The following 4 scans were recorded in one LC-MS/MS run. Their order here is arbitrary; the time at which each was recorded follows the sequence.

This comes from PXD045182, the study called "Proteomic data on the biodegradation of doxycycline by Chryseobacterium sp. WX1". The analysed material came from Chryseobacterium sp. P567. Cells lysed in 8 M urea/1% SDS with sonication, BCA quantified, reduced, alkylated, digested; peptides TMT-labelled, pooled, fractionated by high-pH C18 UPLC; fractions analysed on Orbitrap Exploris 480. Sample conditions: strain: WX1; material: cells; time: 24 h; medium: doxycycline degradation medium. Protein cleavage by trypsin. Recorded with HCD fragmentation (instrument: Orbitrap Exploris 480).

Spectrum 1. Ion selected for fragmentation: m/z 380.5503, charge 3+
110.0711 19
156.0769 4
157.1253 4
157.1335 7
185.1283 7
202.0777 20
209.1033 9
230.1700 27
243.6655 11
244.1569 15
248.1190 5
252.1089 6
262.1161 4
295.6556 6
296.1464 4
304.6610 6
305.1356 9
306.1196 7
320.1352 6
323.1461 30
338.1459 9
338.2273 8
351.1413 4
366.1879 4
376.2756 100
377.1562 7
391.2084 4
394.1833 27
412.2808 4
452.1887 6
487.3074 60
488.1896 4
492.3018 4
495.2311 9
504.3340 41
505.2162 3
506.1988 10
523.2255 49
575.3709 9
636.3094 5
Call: ANHAEIQK[TMT6plex] (99%)
Peaks accounted for:
y1: 376.2756
y2-NH3: 487.3074
b5: 523.2255
y2: 504.3340
b3: 323.1461
b4: 394.1833
cleaved tag: 230.1700
immonium H: 110.0711
y2-NH3 2+: 244.1569
b5-NH3: 506.1988
internal HAE: 338.1459
internal HA: 209.1033
b3-H2O: 305.1356
a5: 495.2311
b3-NH3: 306.1196
b4-NH3: 377.1562
internal NHAE: 452.1887
internal HAE-H2O: 320.1352
internal NH: 252.1089
b6: 636.3094
b5 2+: 262.1161
a4: 366.1879
b5-H2O: 505.2162
RT (min): 10.4

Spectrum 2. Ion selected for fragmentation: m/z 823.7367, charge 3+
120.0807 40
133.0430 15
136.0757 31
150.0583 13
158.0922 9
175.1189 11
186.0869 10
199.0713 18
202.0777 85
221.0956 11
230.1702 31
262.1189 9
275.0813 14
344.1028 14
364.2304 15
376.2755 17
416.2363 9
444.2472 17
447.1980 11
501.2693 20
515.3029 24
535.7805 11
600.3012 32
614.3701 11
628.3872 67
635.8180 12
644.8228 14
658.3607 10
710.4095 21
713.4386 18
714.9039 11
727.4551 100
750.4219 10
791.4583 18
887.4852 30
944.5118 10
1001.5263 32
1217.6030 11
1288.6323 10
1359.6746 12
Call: [TMT6plex]-ADVIVC[Carbamidomethyl]GGSEAAVTASGVGGFNAM (99%)
Peaks accounted for:
b5: 727.4551
b4: 628.3872
immonium F: 120.0807
b8: 1001.5263
cleaved tag: 230.1702
b6: 887.4852
b3: 515.3029
immonium C(cam): 133.0430
internal C[Carbamidomethyl]GG: 275.0813
y1: 150.0583
b12: 1359.6746
b10: 1217.6030
y2: 221.0956
b7: 944.5118
b11: 1288.6323
internal NA: 186.0869
internal FN: 262.1189
internal NA-CO: 158.0922
b2: 416.2363
RT (min): 39.8

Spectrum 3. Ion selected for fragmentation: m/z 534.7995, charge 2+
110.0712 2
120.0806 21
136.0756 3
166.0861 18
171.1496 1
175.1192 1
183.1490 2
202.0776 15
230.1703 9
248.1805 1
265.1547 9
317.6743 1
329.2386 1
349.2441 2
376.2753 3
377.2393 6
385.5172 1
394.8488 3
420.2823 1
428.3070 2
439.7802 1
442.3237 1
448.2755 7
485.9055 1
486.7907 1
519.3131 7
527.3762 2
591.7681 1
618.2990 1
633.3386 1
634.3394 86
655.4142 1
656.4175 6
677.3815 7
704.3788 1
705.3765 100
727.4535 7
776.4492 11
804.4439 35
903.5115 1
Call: [TMT6plex]-FAADAVVF (99%)
Peaks accounted for:
b5: 705.3765
b4: 634.3394
b6: 804.4439
immonium F: 120.0806
y1: 166.0861
a6: 776.4492
y2: 265.1547
cleaved tag: 230.1703
b2: 448.2755
a5: 677.3815
b3: 519.3131
b1: 377.2393
a1: 349.2441
b7: 903.5115
a2: 420.2823
RT (min): 41.4

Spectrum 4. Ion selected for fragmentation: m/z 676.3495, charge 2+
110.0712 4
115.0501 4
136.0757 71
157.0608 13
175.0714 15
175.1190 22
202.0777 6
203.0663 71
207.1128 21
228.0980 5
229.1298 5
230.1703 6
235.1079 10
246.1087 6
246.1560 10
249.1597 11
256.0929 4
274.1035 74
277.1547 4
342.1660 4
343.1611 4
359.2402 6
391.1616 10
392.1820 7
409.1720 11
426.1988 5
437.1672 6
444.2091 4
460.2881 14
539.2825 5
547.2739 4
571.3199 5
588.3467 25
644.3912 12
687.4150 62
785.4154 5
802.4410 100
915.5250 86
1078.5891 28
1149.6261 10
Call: SDAYLDVQTIAR (90%)
Peaks accounted for:
y7: 802.4410
y8: 915.5250
b3: 274.1035
immonium Y: 136.0757
b2: 203.0663
y6: 687.4150
y9: 1078.5891
y5: 588.3467
y1: 175.1190
internal AY-CO: 207.1128
a2: 175.0714
y4: 460.2881
a4: 409.1720
internal YL-CO: 249.1597
y2: 246.1560
internal AY: 235.1079
y10: 1149.6261
internal YLD: 392.1820
b4: 437.1672
a3: 246.1087
y3: 359.2402
y2-NH3: 229.1298
y5-NH3: 571.3199
y7-NH3: 785.4154
b3-H2O: 256.0929
internal DVQ: 343.1611
internal DVQT: 444.2091
internal YL: 277.1547
RT (min): 26.9